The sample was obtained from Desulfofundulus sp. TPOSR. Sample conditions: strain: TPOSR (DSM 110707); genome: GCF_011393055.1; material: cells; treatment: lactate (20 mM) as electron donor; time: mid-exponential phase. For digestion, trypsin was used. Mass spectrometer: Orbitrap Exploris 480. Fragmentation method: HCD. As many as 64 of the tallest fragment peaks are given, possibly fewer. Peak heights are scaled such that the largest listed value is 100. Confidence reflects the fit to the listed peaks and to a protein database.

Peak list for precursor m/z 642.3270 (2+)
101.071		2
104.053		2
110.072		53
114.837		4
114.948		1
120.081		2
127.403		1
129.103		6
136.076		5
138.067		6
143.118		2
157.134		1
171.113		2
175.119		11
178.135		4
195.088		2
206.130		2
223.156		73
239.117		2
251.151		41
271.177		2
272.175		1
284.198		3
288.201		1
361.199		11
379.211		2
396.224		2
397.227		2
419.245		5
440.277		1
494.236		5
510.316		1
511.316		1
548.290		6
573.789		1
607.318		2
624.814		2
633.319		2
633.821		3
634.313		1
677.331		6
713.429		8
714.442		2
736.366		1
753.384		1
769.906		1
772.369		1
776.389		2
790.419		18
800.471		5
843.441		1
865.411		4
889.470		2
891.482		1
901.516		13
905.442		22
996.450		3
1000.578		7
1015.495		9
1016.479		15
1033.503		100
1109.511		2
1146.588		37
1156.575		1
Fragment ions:
imm. Q: 101.071
imm. M: 104.053
imm. H: 110.072
y1: 175.119
a2: 223.156
b2: 251.151
y2-NH3: 271.177
y2: 288.201
b3-H2O: 361.199
b3: 379.211
y3: 419.245
b4: 494.236
y4: 548.290
b5: 607.318
prec-H2O 2+: 633.319
prec-H2O 2+ isotope: 633.821
y5: 677.331
b6: 736.366
y6: 790.419
b7: 865.411
y7: 905.442
b8: 996.450
y8-H2O: 1015.495
y8-NH3: 1016.479
y8: 1033.503
y9: 1146.588
Proposed peptide: HIQDLEEMIR
ID confidence: confident, 99%
Modifications: none; Formula: C54H90N16O18S; Theoretical neutral mass: 1282.6340 Da; Error: +4.3 ppm; Share of listed intensity explained: 80%; Cleavages seen: 9 of 9; Protein: histidine kinase (SAMN02745219_00273, A0A1M6B1D6); Position in protein: 78-87; Observed mass: 1282.639 Da; Stretches of unproven order: none
Probable co-eluting peptide: IGIVTSPTGAVLR [z=2] - b2 171.113, b3 284.198, y7 713.429, y8 800.471, y9 901.516, y10 1000.578